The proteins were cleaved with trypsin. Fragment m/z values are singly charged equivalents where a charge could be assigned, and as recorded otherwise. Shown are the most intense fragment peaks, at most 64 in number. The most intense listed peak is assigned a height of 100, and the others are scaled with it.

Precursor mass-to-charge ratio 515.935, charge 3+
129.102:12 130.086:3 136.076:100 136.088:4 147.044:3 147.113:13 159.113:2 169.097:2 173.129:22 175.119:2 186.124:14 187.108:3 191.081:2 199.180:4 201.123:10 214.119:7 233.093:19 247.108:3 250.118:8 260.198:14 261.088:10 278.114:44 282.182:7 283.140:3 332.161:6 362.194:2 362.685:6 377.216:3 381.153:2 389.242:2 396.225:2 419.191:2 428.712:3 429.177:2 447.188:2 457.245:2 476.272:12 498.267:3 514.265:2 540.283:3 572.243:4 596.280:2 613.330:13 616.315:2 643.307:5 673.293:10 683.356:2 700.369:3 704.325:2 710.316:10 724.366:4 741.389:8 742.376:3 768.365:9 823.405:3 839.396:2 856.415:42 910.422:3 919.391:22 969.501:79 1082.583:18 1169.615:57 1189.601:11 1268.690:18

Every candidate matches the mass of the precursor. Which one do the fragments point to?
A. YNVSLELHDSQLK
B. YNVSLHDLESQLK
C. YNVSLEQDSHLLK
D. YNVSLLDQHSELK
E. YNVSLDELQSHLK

YNVSLLDQHSELK, listed as D.

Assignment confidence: secure, 99%
Identified fragments: 147.11 y1, 260.20 y2, 389.24 y3, 476.27 y4, 613.33 y5, 741.39 y6, 856.42 y7, 428.71 y7++, 969.50 y8, 1082.58 y9, 1169.62 y10, 1268.69 y11, 278.11 b2, 129.10 y1-H2O, 130.09 y1-NH3, 724.37 y6-NH3, 362.19 y6-H2O++, 362.69 y6-NH3++, 839.40 y7-NH3, 683.36 y12-NH3++, 261.09 b2-NH3, 447.19 b4-NH3, 250.12 a2, 159.11 internal VS-CO, 169.10 internal VS-H2O, 173.13 internal SL-CO, 186.12 internal NV-CO, 187.11 internal VS, 201.12 internal SL, 214.12 internal NV, 381.15 internal DQH, 136.08 immonium Y